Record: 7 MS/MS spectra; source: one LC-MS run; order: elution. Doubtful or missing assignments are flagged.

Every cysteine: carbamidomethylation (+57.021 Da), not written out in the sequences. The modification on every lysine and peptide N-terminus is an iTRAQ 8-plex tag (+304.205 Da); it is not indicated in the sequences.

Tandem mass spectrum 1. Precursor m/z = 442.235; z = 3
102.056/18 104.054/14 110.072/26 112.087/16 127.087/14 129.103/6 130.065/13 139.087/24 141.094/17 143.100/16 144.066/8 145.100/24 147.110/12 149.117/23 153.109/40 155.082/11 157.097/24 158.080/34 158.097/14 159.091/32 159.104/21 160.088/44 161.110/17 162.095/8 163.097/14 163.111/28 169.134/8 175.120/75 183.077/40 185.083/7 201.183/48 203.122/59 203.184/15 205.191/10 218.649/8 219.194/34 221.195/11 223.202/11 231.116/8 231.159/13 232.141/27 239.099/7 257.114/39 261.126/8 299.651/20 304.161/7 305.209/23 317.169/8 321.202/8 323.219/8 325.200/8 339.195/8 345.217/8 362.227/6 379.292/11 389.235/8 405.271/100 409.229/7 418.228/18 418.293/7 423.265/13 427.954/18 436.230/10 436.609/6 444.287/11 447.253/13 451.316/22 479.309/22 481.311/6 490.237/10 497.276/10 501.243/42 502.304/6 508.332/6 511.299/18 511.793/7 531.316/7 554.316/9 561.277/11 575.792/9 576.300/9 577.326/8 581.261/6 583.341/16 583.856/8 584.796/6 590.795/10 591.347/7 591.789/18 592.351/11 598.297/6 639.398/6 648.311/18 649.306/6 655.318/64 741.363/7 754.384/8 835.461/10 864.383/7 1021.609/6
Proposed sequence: RSESAWER (80%)
Peaks accounted for: 102.056 -> imm E; 112.087 -> imm R-NH3; 159.091 -> imm W; 175.120 -> y1; 231.159 -> b1++; 304.161 -> y2; 339.195 -> b3++; 409.229 -> b5-H2O++; 418.228 -> b5++; 436.230 -> parent-H2O+++; 490.237 -> y3; 531.316 -> b2-NH3; 561.277 -> y4; 575.792 -> b7++; 648.311 -> y5; 835.461 -> b5; 864.383 -> y7

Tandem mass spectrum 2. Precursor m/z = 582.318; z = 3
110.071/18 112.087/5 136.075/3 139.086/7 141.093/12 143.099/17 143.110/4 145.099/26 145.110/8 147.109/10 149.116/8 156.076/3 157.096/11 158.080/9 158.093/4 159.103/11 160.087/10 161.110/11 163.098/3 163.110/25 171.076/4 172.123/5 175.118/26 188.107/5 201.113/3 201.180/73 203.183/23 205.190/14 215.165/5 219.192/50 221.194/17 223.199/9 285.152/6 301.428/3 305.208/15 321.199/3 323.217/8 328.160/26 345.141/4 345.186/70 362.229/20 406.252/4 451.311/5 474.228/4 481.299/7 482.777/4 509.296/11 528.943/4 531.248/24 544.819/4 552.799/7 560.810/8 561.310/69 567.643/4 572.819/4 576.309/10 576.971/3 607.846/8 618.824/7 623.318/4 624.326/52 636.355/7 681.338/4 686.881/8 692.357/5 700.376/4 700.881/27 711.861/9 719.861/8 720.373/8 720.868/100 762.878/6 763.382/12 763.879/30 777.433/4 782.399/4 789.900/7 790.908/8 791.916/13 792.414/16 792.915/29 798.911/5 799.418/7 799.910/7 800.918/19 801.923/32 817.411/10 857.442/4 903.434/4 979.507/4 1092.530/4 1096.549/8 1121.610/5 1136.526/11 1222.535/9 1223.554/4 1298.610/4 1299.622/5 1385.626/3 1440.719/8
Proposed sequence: GFDGTKGEP[+15.9949]GR (75%)
Peaks accounted for: 112.087 -> imm R-NH3; 158.093 -> y1-NH3; 175.118 -> y1; 328.160 -> y3-NH3; 345.186 -> y3; 362.229 -> b1; 474.228 -> y4; 481.299 -> a2; 509.296 -> b2; 531.248 -> y5; 552.799 -> y8-NH3++; 561.310 -> y8++; 576.309 -> parent-H2O+++; 607.846 -> b6++; 618.824 -> y9++; 624.326 -> b3; 636.355 -> b7++; 681.338 -> b4; 692.357 -> y10++; 700.881 -> b8++; 782.399 -> b5; 1121.610 -> y8

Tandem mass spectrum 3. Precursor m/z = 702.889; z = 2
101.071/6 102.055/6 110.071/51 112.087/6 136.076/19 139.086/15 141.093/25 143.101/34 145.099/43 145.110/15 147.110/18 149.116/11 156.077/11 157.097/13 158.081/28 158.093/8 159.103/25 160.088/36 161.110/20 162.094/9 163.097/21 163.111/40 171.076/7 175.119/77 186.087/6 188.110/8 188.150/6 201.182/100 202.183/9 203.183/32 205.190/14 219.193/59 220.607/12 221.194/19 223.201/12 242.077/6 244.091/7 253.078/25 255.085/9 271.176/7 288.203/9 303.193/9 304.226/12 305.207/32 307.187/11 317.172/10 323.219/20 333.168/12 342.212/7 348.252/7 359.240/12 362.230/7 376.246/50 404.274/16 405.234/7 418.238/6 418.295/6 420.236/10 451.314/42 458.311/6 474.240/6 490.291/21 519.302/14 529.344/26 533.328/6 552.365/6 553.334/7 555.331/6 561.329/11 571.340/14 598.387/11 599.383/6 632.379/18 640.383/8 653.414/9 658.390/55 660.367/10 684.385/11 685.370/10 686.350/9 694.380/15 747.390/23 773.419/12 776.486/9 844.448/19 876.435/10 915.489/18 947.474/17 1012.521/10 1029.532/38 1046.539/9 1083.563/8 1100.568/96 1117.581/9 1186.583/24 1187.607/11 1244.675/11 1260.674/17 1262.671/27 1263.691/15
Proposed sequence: ANAADEAVAIR (99%)
Specificity: one end was not made by the enzyme
Peaks accounted for: 102.055 -> imm E; 112.087 -> imm R-NH3; 158.093 -> y1-NH3; 175.119 -> y1; 271.176 -> y2-NH3; 288.203 -> y2; 342.212 -> y3-NH3; 348.252 -> a1; 359.240 -> y3; 376.246 -> b1; 458.311 -> y4; 490.291 -> b2; 529.344 -> y5; 533.328 -> a3; 561.329 -> b3; 640.383 -> y6-H2O; 658.390 -> y6; 694.380 -> parent-NH3++; 747.390 -> b5; 773.419 -> y7; 844.448 -> y8; 876.435 -> b6; 915.489 -> y9; 947.474 -> b7; 1012.521 -> y10-NH3; 1029.532 -> y10; 1046.539 -> b8; 1100.568 -> b9-NH3; 1117.581 -> b9

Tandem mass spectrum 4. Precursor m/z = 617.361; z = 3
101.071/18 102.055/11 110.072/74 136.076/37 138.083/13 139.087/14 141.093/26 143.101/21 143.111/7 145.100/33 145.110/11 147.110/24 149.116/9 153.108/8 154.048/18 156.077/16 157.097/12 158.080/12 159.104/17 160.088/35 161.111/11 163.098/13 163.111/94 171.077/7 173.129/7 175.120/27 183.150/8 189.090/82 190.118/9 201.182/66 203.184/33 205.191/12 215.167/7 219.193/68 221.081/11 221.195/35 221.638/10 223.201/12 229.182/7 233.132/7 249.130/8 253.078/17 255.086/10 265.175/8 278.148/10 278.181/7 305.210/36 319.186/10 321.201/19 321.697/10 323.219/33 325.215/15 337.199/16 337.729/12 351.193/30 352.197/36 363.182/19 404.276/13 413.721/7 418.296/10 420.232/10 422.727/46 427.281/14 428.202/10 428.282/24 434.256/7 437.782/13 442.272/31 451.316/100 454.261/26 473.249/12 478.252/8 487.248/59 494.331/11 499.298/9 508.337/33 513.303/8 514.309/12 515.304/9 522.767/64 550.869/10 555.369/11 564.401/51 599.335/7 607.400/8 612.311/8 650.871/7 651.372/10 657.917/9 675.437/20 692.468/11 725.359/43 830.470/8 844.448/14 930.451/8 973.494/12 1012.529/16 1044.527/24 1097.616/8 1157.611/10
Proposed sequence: HISSDEALQLK with an M+1 precursor (99%)
Protein match: Dystonin (C7M84_001424, A0A423TTR8)
Position in protein: 2300-2310
Peaks accounted for: 101.071 -> imm Q; 102.055 -> imm E; 110.072 -> imm H; 221.638 -> b1++; 278.181 -> b2++; 321.697 -> b3++; 413.721 -> b5-H2O++; 422.727 -> b5++; 442.272 -> b1; 451.316 -> y1; 487.248 -> b6++; 522.767 -> b7++; 564.401 -> y2; 675.437 -> y3-NH3; 844.448 -> b5; 973.494 -> b6; 1044.527 -> b7; 1157.611 -> b8

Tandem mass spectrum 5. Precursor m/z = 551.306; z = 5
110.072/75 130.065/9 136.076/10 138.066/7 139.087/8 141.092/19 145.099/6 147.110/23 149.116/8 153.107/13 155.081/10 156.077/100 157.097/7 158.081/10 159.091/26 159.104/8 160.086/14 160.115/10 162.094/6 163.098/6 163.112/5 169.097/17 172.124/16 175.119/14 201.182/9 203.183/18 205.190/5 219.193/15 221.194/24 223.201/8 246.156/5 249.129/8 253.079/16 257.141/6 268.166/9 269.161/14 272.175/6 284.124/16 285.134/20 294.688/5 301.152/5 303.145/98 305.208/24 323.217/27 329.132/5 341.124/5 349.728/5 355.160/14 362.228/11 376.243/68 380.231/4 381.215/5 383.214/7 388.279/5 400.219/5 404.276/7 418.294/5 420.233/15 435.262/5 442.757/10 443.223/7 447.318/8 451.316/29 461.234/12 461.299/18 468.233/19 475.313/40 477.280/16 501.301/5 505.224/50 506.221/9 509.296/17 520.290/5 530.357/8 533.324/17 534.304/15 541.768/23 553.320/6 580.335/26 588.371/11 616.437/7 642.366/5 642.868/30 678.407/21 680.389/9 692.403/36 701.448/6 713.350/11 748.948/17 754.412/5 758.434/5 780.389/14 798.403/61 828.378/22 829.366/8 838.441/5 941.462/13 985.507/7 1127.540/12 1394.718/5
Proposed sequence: AVPGEAPKPAVWIDCGIHAR (99%)
Protein match: Putative carboxypeptidase A1-like (C7M84_005109, A0A3R7QEK8)
Position in protein: 267-286
Specificity: one end was not made by the enzyme
Peaks accounted for: 110.072 -> imm H; 159.091 -> imm W; 175.119 -> y1; 246.156 -> y2; 268.166 -> int(PAV); 284.124 -> int(PGE); 355.160 -> int(PGEA); 383.214 -> y3; 447.318 -> a2; 475.313 -> b2; 553.320 -> y5; 713.350 -> y6; 758.434 -> b5; 828.378 -> y7; 941.462 -> y8; 1127.540 -> y9

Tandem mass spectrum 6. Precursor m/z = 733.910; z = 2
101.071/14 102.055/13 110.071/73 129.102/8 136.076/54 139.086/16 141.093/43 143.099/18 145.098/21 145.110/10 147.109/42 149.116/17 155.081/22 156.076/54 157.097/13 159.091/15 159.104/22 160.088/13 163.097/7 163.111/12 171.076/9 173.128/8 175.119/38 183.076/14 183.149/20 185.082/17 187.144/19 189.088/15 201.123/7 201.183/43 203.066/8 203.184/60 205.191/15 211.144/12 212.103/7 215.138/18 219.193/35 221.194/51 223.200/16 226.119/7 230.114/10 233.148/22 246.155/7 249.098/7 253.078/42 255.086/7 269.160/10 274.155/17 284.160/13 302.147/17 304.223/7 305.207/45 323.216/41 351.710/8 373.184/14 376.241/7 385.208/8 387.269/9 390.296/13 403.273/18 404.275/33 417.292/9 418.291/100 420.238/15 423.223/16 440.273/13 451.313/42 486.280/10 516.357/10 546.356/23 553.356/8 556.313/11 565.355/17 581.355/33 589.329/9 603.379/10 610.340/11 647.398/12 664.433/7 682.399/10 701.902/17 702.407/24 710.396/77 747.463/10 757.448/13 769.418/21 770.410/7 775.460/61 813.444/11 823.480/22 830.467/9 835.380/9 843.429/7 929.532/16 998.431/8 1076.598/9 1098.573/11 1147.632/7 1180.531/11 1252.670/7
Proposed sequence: IQTQPGFASTL (90%)
Protein match: Phosphate carrier protein, mitochondrial (C7M84_008017, A0A3R7MZV2)
Position in protein: 177-187
Specificity: one end was not made by the enzyme
Peaks accounted for: 101.071 -> imm Q; 215.138 -> y2-H2O; 233.148 -> y2; 390.296 -> a1; 418.291 -> b1; 546.356 -> b2; 647.398 -> b3; 747.463 -> a4; 757.448 -> b4-H2O; 775.460 -> b4; 929.532 -> b6; 1076.598 -> b7; 1147.632 -> b8

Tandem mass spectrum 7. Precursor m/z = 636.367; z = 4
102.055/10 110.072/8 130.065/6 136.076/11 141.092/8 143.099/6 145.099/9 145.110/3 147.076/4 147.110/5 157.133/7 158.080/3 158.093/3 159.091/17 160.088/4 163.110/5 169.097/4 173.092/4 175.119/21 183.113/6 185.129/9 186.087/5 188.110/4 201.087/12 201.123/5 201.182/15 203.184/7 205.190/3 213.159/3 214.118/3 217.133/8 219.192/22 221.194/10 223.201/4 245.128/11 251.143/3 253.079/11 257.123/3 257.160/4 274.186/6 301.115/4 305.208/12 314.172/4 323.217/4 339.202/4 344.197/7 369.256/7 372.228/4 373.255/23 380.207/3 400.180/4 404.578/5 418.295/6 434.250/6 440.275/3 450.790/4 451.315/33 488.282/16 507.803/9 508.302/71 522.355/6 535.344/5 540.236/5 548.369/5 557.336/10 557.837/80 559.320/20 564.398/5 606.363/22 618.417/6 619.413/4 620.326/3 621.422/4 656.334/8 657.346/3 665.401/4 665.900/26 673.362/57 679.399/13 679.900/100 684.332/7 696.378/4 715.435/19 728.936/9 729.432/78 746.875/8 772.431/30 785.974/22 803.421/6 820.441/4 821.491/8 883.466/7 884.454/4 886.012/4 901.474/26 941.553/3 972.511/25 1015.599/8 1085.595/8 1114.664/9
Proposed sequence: KYDVPFVLAEVNADVVR (99%)
Specificity: one end was not made by the enzyme
Peaks accounted for: 102.055 -> imm E; 136.076 -> imm Y; 157.133 -> int(LA-CO); 158.093 -> y1-NH3; 173.092 -> int(AE-CO); 175.119 -> y1; 185.129 -> int(LA); 186.087 -> int(NA); 201.087 -> int(AE); 213.159 -> int(VL); 214.118 -> int(VN); 217.133 -> int(PF-CO); 245.128 -> int(PF); 257.160 -> y2-NH3; 274.186 -> y2; 301.115 -> int(NAD); 314.172 -> int(LAE); 344.197 -> int(VPF); 369.256 -> b1++; 373.255 -> y3; 400.180 -> int(VNAD); 450.790 -> b2++; 488.282 -> y4; 508.302 -> b3++; 557.837 -> b4++; 559.320 -> y5; 606.363 -> b5++; 656.334 -> y6-NH3; 673.362 -> y6; 679.900 -> b6++; 729.432 -> b7++; 772.431 -> y7; 785.974 -> b8++; 821.491 -> b9++; 883.466 -> y8-H2O; 884.454 -> y8-NH3; 886.012 -> b10++; 901.474 -> y8; 972.511 -> y9; 1015.599 -> b3; 1085.595 -> y10; 1114.664 -> b4

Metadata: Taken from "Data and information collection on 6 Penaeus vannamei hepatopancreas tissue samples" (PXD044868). Taxon: Penaeus vannamei. Proteolysis: trypsin. Measurements were performed with Q Exactive HF as the instrument.